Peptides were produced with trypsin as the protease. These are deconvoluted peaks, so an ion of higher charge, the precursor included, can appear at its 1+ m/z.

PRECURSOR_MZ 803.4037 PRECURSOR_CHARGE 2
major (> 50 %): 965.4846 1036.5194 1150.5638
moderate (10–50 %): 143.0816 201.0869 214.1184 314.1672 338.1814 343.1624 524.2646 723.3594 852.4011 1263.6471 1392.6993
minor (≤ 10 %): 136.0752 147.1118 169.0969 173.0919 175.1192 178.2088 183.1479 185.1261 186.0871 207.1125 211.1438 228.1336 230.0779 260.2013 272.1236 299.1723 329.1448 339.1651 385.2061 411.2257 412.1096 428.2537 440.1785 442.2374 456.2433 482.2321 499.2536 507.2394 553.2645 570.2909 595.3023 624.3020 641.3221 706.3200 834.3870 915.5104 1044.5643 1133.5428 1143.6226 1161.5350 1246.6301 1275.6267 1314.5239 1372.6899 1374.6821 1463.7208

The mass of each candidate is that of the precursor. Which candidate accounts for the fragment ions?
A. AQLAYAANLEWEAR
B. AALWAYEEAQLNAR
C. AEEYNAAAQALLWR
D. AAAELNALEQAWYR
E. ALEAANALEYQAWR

It is D, AAAELNALEQAWYR. Matching the b and y ions to the spectrum gives 1 for A, 6 for B, 2 for C, 18 for D and 12 for E.

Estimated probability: 0.99
Peaks accounted for: 175.1192 = y1; 338.1814 = y2; 524.2646 = y3; 595.3023 = y4; 723.3594 = y5; 852.4011 = y6; 965.4846 = y7; 1036.5194 = y8; 1150.5638 = y9; 1263.6471 = y10; 1392.6993 = y11; 1463.7208 = y12; 143.0816 = b2; 214.1184 = b3; 343.1624 = b4; 456.2433 = b5; 570.2909 = b6; 641.3221 = b7; 507.2394 = y3-17; 706.3200 = y5-17; 834.3870 = y6-18; 1133.5428 = y9-17; 1246.6301 = y10-17; 1374.6821 = y11-18; 553.2645 = b6-17; 624.3020 = b7-17; 428.2537 = a5; 173.0919 = int(AE-28); 186.0871 = int(NA); 201.0869 = int(AE); 228.1336 = int(LN); 272.1236 = int(AAE); 299.1723 = int(LNA); 329.1448 = int(EQA); 385.2061 = int(AAEL); 136.0752 = immonium Y